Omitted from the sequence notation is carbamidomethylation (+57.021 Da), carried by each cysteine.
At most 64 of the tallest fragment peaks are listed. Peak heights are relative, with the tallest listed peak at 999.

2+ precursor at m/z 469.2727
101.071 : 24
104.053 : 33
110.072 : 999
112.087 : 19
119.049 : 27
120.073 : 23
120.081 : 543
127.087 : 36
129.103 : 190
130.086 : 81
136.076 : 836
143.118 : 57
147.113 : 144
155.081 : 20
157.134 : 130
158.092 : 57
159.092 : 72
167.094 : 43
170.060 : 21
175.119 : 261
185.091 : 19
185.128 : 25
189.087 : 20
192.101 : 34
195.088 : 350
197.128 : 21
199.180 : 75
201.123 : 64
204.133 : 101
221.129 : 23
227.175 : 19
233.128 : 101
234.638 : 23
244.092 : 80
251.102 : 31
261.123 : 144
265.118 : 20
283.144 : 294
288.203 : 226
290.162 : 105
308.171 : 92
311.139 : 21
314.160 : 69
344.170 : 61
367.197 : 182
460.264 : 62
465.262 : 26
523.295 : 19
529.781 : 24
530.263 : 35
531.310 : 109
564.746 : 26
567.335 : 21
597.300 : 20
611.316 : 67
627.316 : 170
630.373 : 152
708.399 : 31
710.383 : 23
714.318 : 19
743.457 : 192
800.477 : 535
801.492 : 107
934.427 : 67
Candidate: HGLVGLWR, probability 0.99
PTMs: none
Elemental formula: C44H68N14O9
Explained intensity: 40%
Bond coverage: 4 of 7
Source protein: Solute carrier family 25 member 35 (SLC25A35, Q3KQZ1)
Residues: 160-167
Measured neutral mass: 936.531 Da
Fragment annotation:
175.12 y1
630.37 y5
743.46 y6
800.48 y7
195.09 b2
308.17 b3
158.09 y1-NH3
344.17 y2-NH3
290.16 b3-H2O
167.09 a2
460.26 parent-H2O 2+
110.07 imm H
112.09 imm R-NH3
159.09 imm W

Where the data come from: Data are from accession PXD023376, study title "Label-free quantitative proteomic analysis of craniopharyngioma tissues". The sample is from Homo sapiens. Label-free proteomic comparison of the two craniopharyngioma subtypes, adamantinomatous (ACP) and papillary (PCP), using frozen tumor tissue. Six ACP and six PCP tumors were each analysed by single-run LC-MS/MS to find subtype-associated protein changes. Sample details: material: tumor tissue; clinical group: papillary craniopharyngioma. Digested with trypsin. Recorded with HCD fragmentation (instrument: Q Exactive Plus).